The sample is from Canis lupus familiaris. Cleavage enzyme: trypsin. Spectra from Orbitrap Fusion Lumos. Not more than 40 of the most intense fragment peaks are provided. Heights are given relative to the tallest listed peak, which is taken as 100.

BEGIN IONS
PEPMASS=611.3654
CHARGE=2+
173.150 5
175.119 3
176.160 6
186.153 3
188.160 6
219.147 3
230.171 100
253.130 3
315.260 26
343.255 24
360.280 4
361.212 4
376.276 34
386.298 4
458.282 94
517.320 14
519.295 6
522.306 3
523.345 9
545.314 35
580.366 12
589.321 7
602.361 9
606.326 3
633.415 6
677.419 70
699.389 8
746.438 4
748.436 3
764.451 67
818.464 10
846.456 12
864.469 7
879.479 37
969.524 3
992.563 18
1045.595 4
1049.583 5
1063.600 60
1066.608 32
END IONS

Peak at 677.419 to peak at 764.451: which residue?
They sit 87.032 apart, and that matches serine (S) (residue mass 87.032).

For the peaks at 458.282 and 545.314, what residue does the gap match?
The gap comes to 87.032. The residue that fits is serine (S), residue mass 87.032.

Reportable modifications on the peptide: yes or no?
Yes, the peptide bears a TMT 6/10/11-plex tag on the N-terminus and a TMT 6/10/11-plex tag on K7.

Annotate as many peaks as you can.
376.276 y1
523.345 y2
580.366 y3
677.419 y4
764.451 y5
879.479 y6
343.255 b1
458.282 b2
545.314 b3
699.389 b5
846.456 b6
746.438 y5-H2O
315.260 a1
517.320 a3
818.464 a6
602.361 precursor-H2O²⁺
230.171 tag ion

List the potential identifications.
* (tmt)-IDSPGFK(tmt) (99%)

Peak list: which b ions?
b1, b2, b3, b5 and b6.

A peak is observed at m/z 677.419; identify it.
That peak, m/z 677.419, is y4: the last 4 residues (PGFK), charge 1+.

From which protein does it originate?
Tight junction protein 1 (TJP1, O97758), residues 909 to 915; number of other genes with the same peptide: 1.

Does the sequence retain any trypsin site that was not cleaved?
Missed cleavages: none.